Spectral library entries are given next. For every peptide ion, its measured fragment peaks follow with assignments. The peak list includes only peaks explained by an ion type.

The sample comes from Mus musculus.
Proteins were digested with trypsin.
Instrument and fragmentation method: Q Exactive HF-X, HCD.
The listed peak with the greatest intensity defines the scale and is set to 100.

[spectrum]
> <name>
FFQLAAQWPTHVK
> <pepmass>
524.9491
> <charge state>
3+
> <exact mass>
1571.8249
idx	peak_mz	Rel. Int.	ion
1	110.072	13	immonium H
2	120.081	100	immonium F
3	129.102	19	y1-H2O+
4	130.086	7	y1-NH3+
5	143.081	3	internal-AA
6	147.113	10	y1+
7	157.134	5	internal-LA-CO
8	159.092	64	immonium W
9	185.129	5	internal-LA
10	200.103	8	internal-AQ
11	214.155	11	internal-QL-CO
12	237.135	6	internal-HV
13	242.150	8	internal-QL
14	246.181	6	y2+
15	267.149	36	a2+
16	271.140	4	internal-AAQ
17	276.135	12	internal-FQ
18	291.174	9	y5++
19	295.143	8	b2+
20	313.187	5	internal-QLA
21	318.158	3	internal-PTH-H2O
22	336.167	10	internal-PTH
23	375.702	4	y6-NH3++
24	383.241	14	y3+
25	384.227	6	internal-QLAA
26	389.219	3	internal-FQL
27	423.202	14	b3+
28	435.233	11	internal-PTHV
29	484.292	7	y4+
30	536.287	5	b4+
31	563.333	7	y5-H2O+
32	581.341	65	y5+
33	607.323	8	b5+
34	630.847	5	y11-H2O++
35	631.346	6	y11-H2O++ 13C
36	678.363	7	b6+
37	767.420	25	y6+
38	878.450	8	y7-NH3+
39	895.472	4	y7+
40	966.519	8	y8+
41	1037.554	9	y9+
Assignment confidence: 0.99

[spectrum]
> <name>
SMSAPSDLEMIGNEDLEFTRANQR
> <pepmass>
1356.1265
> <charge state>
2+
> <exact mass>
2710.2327
idx	peak_mz	Rel. Int.	ion
1	303.177	5	y2+
2	359.137	3	b4-H2O+
3	417.221	3	y3+
4	488.257	5	y4+
5	542.244	5	internal-PSDLE
6	673.285	4	internal-PSDLEM
7	775.371	3	y13++
8	831.908	3	y14++
9	875.440	4	y7-NH3+
10	892.473	10	y7+
11	897.433	17	y15++
12	900.372	4	b9-H2O+
13	918.387	3	b9+
14	961.940	3	y16++
15	1004.477	4	y8-NH3+
16	1009.974	4	y17-NH3++
17	1018.498	100	y17++
18	1031.417	3	b10-H2O+
19	1049.414	3	b10+
20	1076.000	3	y18++
21	1117.569	5	y9-NH3+
22	1134.603	44	y9+
23	1159.545	7	y20-NH3++
24	1162.502	4	b11+
25	1168.063	10	y20++
26	1203.551	4	y21++
27	1232.613	5	y10-NH3+
28	1247.087	5	y22++
29	1249.625	6	y10+
30	1347.109	26	precursor-H2O++
31	1347.603	50	precursor-NH3++
32	1361.634	3	y11-NH3+
33	1475.678	3	y12-NH3+
34	1476.670	3	y12-NH3+ 13C
35	1532.710	15	y13-NH3+
36	1549.723	5	y13+
37	1577.655	10	b15+
38	1645.771	4	y14-NH3+
39	1776.805	4	y15-NH3+
40	1793.843	3	y15+
41	2223.948	3	b20+
42	2537.083	4	b23+
Assignment confidence: 0.99

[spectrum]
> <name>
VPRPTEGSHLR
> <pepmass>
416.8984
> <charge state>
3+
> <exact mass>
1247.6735
idx	peak_mz	Rel. Int.	ion
1	110.071	36	immonium H
2	112.087	5	immonium R-NH3
3	175.119	26	y1+
4	213.134	6	y3++
5	288.203	10	y2+
6	383.874	25	y10+++
7	425.261	8	y3+
8	452.260	13	internal-PRPT
9	512.290	4	y4+
10	526.781	8	y9++
11	566.306	15	y10-H2O++
12	566.797	10	y10-NH3++
13	569.316	11	y5+
14	575.309	100	y10++
Assignment confidence: 0.99

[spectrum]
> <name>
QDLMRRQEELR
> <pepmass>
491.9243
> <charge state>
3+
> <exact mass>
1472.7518
idx	peak_mz	Rel. Int.	ion
1	102.055	6	immonium E
2	112.087	6	immonium R-NH3
3	158.093	5	y1-NH3+
4	175.119	31	y1+
5	226.081	6	b2-H2O+
6	244.095	5	b2+
7	288.203	44	y2+
8	410.895	76	y9+++
9	415.730	5	y6++
10	417.245	5	y3+
11	485.266	18	y7-NH3++
12	485.922	55	precursor-H2O+++
13	486.251	100	precursor-NH3+++
14	529.274	11	b8++
15	546.281	5	y4+
16	550.784	30	y8-NH3++
17	585.271	10	b9-NH3++
18	593.785	32	b9++
19	607.324	15	y9-NH3++
20	650.324	8	b10++
21	664.847	12	y10-NH3++
22	674.347	8	y5+
Assignment confidence: 0.99

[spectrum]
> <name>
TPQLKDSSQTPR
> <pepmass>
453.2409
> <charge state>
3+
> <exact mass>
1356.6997
idx	peak_mz	Rel. Int.	ion
1	101.071	17	immonium Q
2	171.112	36	a2+
3	175.119	18	y1+
4	199.107	20	b2+
5	272.171	41	y2+
6	339.203	14	internal-PQL
7	373.218	50	y3+
8	419.557	100	y11+++
9	444.245	13	internal-LKDS
10	459.735	21	y8++
11	484.249	13	y4-NH3+
12	501.276	37	y4+
13	516.276	25	y9++
14	571.300	51	y10-H2O++
15	571.797	60	y10-NH3++
16	580.305	13	y10++
17	588.309	20	y5+
18	628.833	27	y11++
19	675.343	23	y6+
20	790.364	44	y7+
21	918.465	24	y8+
Assignment confidence: 0.99